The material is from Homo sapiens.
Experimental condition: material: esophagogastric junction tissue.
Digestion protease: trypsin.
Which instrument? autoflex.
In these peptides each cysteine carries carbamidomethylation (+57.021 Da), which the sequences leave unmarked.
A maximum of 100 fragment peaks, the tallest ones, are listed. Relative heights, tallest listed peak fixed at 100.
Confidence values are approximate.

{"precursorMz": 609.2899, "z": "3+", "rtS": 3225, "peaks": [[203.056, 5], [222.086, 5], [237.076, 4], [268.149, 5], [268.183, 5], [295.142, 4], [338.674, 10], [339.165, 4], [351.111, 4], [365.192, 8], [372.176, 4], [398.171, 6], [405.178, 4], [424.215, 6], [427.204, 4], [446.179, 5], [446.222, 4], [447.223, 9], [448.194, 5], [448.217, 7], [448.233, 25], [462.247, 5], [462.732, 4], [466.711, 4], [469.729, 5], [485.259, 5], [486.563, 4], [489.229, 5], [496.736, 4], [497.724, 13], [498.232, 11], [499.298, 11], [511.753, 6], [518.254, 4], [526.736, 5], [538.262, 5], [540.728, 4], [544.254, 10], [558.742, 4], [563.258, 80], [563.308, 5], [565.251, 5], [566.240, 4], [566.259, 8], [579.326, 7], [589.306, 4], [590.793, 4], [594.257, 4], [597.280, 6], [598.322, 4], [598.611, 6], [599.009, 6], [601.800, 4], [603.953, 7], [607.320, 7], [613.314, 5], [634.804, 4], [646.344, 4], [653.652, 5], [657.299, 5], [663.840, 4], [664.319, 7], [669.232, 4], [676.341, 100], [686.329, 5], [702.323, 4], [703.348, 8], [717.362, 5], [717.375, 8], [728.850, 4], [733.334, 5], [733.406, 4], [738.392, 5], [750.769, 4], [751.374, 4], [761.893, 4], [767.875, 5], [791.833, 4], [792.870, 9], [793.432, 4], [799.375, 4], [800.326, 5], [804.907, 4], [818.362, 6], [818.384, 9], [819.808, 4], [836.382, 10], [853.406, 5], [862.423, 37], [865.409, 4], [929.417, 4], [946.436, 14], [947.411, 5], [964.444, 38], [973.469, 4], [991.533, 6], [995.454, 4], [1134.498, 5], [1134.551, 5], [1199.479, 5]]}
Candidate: EINHLNDQWLDLCR (prob. 90%)
Chemical formula: C78H120N24O25S
Intensity explained: 48%
Bonds covered: 6 of 13
Source protein: Nesprin-1 (SYNE1, Q8NF91)
Taxon: Homo sapiens
Measured neutral mass: 1824.848 Da
Order not shown by the fragments: E1-L5, N6-D7, L12-R14
Matched peaks:
* 338.674 = y5++
* 339.165 = b3-H2O
* 365.192 = int INH
* 448.233 = y3
* 544.254 = y8-H2O++
* 563.258 = y4
* 579.326 = a5
* 589.306 = b5-H2O
* 607.320 = b5
* 676.341 = y5
* 703.348 = b6-H2O
* 818.384 = b7-H2O
* 836.382 = b7
* 862.423 = y6
* 946.436 = b8-H2O
* 947.411 = b8-NH3
* 964.444 = b8
* 973.469 = y7-NH3